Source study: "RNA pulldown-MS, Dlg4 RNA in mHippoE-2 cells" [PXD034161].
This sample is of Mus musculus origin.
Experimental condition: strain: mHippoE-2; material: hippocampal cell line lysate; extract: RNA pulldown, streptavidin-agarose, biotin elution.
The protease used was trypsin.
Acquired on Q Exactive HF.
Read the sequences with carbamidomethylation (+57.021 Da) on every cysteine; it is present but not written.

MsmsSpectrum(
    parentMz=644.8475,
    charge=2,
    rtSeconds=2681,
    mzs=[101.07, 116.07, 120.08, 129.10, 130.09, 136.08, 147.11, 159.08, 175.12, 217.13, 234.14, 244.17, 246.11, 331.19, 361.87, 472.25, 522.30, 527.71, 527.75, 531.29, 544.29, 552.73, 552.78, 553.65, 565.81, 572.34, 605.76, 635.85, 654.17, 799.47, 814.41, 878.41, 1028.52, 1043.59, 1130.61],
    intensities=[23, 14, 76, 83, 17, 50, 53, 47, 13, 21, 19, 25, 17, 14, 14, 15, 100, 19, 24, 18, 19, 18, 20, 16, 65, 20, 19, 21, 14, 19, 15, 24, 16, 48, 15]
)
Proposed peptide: SASPFNLAEKPK
Posterior probability: 0.99
Runners-up: n/a
Modifications: none; Chemical formula: C58H93N15O18; Monoisotopic mass: 1287.6823 Da; Precursor error: -1.4 ppm; Intensity explained: 61%; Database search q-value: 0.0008; From protein: Proteasome adapter and scaffold protein ECM29 (Ecpas, Q6PDI5); Location: 151-162; Taxon: Mus musculus; Residues the ladder does not order: S1-A2, P4-F5, N6-L7, A8-K10
Peaks accounted for:
y9++	522.30
y1-H2O	129.10
immonium F	120.08
y10++	565.81
y1	147.11
y9	1043.59
b2	159.08
y2	244.17
precursor-H2O++	635.85
y5	572.34
y7	799.47
b3	246.11
y1-NH3	130.09
int(PFNL)	472.25
y10	1130.61